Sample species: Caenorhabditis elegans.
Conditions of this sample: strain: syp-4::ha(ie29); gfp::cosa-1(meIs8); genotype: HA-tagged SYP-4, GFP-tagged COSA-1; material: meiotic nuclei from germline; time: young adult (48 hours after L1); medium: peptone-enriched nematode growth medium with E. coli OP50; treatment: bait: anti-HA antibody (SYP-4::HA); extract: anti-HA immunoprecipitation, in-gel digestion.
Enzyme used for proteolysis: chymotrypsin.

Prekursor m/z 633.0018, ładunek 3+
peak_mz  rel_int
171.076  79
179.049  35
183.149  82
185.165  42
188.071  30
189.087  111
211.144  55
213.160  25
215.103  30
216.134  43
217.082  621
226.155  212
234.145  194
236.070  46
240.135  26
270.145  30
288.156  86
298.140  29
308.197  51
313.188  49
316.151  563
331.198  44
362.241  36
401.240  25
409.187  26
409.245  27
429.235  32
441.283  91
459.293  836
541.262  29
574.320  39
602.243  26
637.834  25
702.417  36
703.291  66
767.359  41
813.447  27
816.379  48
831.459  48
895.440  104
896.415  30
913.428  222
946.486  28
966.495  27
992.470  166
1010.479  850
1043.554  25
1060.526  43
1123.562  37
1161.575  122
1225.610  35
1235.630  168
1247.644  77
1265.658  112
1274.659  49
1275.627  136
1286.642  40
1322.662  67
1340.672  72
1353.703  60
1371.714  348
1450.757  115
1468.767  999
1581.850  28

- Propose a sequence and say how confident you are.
  * TDVLPPLTNDEKDPKSK, probability 99%

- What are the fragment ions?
  234.145 = y(2), 362.241 = y(3), 459.293 = y(4), 574.320 = y(5), 702.417 = y(6), 831.459 = y(7), 946.486 = y(8), 1060.526 = y(9), 1161.575 = y(10), 1274.659 = y(11), 637.834 = y(11)++, 1371.714 = y(12), 1468.767 = y(13), 1581.850 = y(14), 217.082 = b(2), 316.151 = b(3), 429.235 = b(4), 216.134 = y(2)-H2O, 441.283 = y(4)-H2O, 813.447 = y(7)-H2O, 1353.703 = y(12)-H2O, 1450.757 = y(13)-H2O, 298.140 = b(3)-H2O, 189.087 = a(2), 288.156 = a(3), 401.240 = a(4), 183.149 = internal LP-CO, 185.165 = internal VL-CO, 211.144 = internal LP, 213.160 = internal VL, 215.103 = internal DV, 226.155 = internal PK, 308.197 = internal LPP, 313.188 = internal PKS, 409.245 = internal PPLT, 541.262 = internal PLTND